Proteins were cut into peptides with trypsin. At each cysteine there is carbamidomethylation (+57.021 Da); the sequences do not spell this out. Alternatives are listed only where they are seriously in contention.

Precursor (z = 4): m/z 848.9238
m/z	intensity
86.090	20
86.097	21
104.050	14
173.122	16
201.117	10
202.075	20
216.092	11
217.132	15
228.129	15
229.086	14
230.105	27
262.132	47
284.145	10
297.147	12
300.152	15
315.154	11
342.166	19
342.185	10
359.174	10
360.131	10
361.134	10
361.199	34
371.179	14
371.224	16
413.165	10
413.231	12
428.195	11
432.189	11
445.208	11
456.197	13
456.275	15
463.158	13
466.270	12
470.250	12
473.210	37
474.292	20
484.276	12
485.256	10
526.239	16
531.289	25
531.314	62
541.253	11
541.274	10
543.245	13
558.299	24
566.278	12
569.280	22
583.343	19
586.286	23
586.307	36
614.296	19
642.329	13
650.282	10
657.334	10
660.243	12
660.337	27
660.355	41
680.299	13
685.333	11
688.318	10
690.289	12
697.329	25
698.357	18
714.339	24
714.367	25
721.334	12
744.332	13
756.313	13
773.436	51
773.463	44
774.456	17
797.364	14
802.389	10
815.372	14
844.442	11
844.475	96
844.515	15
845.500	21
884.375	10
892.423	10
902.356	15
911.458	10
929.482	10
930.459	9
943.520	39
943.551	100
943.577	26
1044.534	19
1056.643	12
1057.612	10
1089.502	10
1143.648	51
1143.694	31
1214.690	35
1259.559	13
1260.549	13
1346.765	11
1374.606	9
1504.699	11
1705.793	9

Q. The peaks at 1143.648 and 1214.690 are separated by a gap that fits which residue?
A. For a gap of 71.042, the match is alanine (A), with residue mass 71.037.

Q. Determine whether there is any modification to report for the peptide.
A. No, none to report.

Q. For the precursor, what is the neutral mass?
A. 3391.666 Da, which is the difference m/z − 1.00728 multiplied by 4.

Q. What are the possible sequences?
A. LMNNLQSQCTSNINSITQMASIVALEGLVDK
Assignment confidence: very high

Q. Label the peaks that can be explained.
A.
86.097 Imm-L/I
104.050 Imm-M
359.174 b3
360.131 int(MNN)
432.189 int(TQMA)
456.197 b4-NH3
456.275 y4-H2O
463.158 int(CTSN)
473.210 b4
474.292 y4
531.314 y5
569.280 b5-NH3
586.307 b5
660.355 y6
697.329 b6-NH3
714.367 b6
773.436 y7
844.475 y8
911.458 b8-H2O
943.551 y9
1056.643 y10
1089.502 b9
1143.648 y11
1214.690 y12
1259.559 b11-H2O
1260.549 b11-NH3
1504.699 b13
1705.793 b15

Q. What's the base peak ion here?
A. The ion y9 accounts for m/z 943.551: the last 9 residues (VALEGLVDK), charge 1+.

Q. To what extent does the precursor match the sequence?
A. Using the theoretical m/z of 848.9269, one obtains an error of -3.7 ppm.

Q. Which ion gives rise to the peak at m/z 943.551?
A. The ion y9 accounts for m/z 943.551: the last 9 residues (VALEGLVDK), charge 1+.